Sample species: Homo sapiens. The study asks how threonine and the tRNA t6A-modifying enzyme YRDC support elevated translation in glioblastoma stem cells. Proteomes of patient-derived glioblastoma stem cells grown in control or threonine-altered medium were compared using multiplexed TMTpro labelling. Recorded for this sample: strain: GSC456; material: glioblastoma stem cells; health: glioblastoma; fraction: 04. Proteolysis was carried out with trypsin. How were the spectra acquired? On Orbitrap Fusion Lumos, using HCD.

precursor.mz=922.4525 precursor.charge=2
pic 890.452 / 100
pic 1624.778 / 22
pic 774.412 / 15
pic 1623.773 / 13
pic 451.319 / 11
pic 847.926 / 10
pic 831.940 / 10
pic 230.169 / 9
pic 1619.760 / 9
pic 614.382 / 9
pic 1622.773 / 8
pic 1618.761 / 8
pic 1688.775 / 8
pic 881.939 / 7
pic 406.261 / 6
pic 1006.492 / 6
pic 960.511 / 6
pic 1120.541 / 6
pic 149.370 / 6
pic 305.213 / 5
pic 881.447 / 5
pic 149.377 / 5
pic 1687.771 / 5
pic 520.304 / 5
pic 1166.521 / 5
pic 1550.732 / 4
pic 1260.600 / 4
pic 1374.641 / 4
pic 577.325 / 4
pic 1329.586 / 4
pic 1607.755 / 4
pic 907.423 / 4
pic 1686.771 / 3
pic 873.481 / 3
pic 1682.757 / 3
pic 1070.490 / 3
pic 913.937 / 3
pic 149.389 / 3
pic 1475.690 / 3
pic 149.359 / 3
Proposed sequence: (+304.21)-TNGM(+15.99)C(+57.02)SVC(+57.02)YK(+304.21) (99%)
Modifications: a TMTpro tag on the N-terminus, oxidation on M4, carbamidomethylation on C5, carbamidomethylation on C8 and a TMTpro tag on K10; Chemical formula: C64[13C]14H128N16[15N]4O24S3; Theoretical neutral mass: 1842.8924 Da; Share of listed intensity explained: 58%; Precursor neutral mass: 1842.890 Da; Order not fixed by the main ion series: none
Labelled peaks: {"cleaved tag": 305.213, "b1+": 406.261, "y1+": 451.319, "b2+": 520.304, "b3+": 577.325, "y2+": 614.382, "y3+": 774.412, "y4+": 873.481, "p-CH4SO++": 890.452, "b6-CH4SO+": 907.423, "p-NH3++": 913.937, "y5+": 960.511, "b7-CH4SO+": 1006.492, "b7+": 1070.490, "y6+": 1120.541, "b8-CH4SO+": 1166.521, "y8-CH4SO+": 1260.600, "b9-CH4SO+": 1329.586, "y9-CH4SO+": 1374.641}